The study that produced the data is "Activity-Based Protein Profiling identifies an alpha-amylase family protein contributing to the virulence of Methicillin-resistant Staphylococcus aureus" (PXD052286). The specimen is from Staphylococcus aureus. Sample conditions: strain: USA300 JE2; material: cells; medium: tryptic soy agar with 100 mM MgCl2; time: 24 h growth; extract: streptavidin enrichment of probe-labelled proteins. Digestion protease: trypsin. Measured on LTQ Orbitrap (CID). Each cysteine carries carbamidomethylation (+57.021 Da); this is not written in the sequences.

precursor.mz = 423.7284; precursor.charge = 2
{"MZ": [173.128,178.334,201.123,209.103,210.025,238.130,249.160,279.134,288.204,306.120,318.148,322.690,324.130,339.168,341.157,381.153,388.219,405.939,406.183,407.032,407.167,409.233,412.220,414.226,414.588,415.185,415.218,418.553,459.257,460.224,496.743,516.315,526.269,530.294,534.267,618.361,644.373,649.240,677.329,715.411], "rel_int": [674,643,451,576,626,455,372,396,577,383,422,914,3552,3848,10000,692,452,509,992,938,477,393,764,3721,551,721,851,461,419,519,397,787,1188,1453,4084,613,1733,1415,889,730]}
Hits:
1. MAQEVLR 90%
PTMs: none
Elemental formula: C35H63N11O11S
Calculated mass: 845.4429 Da
Precursor error: -0.8 ppm
Intensity explained: 11%
Bond coverage: 4 of 6
Measured neutral mass: 845.442 Da
Residues the ladder does not order: E4-V5, L6-R7
Assigned peaks: y2+ 288.20 | y4+ 516.32 | y5+ 644.37 | y5++ 322.69 | y6+ 715.41 | prec-NH3++ 415.22